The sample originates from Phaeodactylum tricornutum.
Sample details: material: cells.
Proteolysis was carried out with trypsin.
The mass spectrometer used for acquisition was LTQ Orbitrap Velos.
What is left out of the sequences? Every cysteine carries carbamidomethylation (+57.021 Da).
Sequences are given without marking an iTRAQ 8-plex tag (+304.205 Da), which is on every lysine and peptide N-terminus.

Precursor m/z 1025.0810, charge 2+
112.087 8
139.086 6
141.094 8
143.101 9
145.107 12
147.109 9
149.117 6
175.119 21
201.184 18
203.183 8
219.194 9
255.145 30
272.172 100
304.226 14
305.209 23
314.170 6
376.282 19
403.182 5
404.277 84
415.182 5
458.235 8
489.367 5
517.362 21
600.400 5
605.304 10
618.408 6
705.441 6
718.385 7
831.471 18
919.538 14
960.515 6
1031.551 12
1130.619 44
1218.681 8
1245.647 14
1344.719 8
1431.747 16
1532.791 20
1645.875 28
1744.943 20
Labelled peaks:
- y1 +R, 175.119
- y2 +P, 272.172
- y4 +GE, 458.235
- y5 +F, 605.304
- y6 +I, 718.385
- y7 +L, 831.471
- y8 +E, 960.515
- y9 +A, 1031.551
- y10 +V, 1130.619
- y11 +D, 1245.647
- y12 +V, 1344.719
- y13 +S, 1431.747
- y14 +T, 1532.791
- y15 +L, 1645.875
- b1 +V, 404.277
- b2 +L, 517.362
- b3 +T, 618.408
- b4 +S, 705.441
- b6 +VD, 919.538
- b9 +VAE, 1218.681
- y2-NH3, 255.145
- b3-H2O, 600.400
- a1, 376.282
- a2, 489.367
- internal VDV, 314.170
- internal TSVD, 403.182
- internal DVAE, 415.182
- Imm-R-NH3, 112.087
Potential peptides:
1. VLTSVDVAELIFGEPR (99%)
Modified residues: only the fixed ones
Molecular formula: C86[13C]7H153N22[15N]O28
Bond coverage: 14 of 15
Protein match: Uncharacterized protein (PHATRDRAFT_42980, B7FQ80)
Taxon: Phaeodactylum tricornutum
Observed mass: 2048.147 Da
Order taken from the database: G13-E14